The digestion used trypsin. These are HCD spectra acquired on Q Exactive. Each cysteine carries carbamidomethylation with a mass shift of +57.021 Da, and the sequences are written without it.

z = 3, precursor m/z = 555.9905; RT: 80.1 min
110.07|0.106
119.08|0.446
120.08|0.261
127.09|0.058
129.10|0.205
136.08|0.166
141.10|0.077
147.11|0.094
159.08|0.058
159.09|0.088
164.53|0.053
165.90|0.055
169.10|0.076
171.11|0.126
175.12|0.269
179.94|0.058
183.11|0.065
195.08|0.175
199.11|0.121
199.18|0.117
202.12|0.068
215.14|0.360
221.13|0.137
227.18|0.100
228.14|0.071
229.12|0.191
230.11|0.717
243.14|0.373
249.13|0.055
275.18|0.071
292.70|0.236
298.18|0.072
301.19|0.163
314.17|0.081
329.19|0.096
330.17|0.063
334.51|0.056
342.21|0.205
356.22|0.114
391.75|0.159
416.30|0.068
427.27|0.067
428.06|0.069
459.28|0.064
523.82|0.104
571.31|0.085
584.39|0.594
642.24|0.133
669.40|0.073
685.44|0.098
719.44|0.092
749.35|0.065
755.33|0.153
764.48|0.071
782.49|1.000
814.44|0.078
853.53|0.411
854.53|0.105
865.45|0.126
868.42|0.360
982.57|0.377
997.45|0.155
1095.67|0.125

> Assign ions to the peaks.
{"175.12": "y1", "416.30": "y3", "584.39": "y5", "292.70": "y5++", "685.44": "y6", "782.49": "y7", "391.75": "y7++", "853.53": "y8", "427.27": "y8++", "982.57": "y9", "1095.67": "y10", "669.40": "y12++", "230.11": "b2", "329.19": "b3", "571.31": "b5", "764.48": "y7-H2O", "202.12": "a2", "301.19": "a3", "141.10": "int(AP-CO)", "169.10": "int(AP)", "171.11": "int(PT-CO)", "199.11": "int(PT)", "199.18": "int(LL-CO)", "215.14": "int(EL-CO)", "227.18": "int(LL)", "228.14": "int(QV)", "229.12": "int(VE)", "243.14": "int(EL)", "314.17": "int(LEA)", "342.21": "int(VEL)", "356.22": "int(ELL)"}

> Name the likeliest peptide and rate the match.
TQVELLEAPTPALKR (confidence 99%)

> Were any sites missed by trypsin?
Missed sites: 1, after K14.

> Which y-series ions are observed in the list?
y1, y3, y5, y6, y7, y8, y9, y10 and y12.

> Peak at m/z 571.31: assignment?
m/z 571.31, ion b5, the first 5 residues (TQVEL), charge 1+.